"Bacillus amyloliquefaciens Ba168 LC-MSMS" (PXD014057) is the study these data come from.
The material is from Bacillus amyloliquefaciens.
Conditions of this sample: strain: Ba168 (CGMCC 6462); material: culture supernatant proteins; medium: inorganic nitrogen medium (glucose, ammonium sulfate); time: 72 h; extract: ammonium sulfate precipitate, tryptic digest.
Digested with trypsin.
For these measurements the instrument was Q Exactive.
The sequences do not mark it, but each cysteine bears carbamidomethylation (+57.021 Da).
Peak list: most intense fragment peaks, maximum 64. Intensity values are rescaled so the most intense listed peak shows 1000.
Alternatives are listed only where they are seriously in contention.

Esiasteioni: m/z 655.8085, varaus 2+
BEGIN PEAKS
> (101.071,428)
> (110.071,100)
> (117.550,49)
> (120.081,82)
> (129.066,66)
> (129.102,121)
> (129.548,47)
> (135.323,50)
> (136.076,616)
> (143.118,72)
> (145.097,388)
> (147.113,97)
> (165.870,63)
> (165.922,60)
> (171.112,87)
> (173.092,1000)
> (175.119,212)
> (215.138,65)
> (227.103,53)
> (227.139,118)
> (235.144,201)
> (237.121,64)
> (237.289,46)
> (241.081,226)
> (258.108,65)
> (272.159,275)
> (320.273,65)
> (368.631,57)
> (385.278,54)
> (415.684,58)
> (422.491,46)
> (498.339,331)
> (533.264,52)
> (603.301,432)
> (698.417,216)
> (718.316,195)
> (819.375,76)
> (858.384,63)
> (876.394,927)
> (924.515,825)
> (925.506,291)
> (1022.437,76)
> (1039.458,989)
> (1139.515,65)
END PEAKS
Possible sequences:
- TAVYGTDANWGR - almost certain, 99%
Modified residues: none
Error: -2.0 ppm
Cleavages seen: 7 of 11
Organism: Bacillus amyloliquefaciens
Observed mass: 1309.602 Da
Residues whose order the peaks leave open: T1-A2, A8-G11
Peak labels: {"175.12": "y1", "603.30": "y5", "718.32": "y6", "819.38": "y7", "876.39": "y8", "1039.46": "y9", "173.09": "b2", "272.16": "b3", "858.38": "y8-H2O", "1022.44": "y9-NH3", "145.10": "a2", "143.12": "internal-AV-CO", "171.11": "internal-AV", "136.08": "Imm-Y"}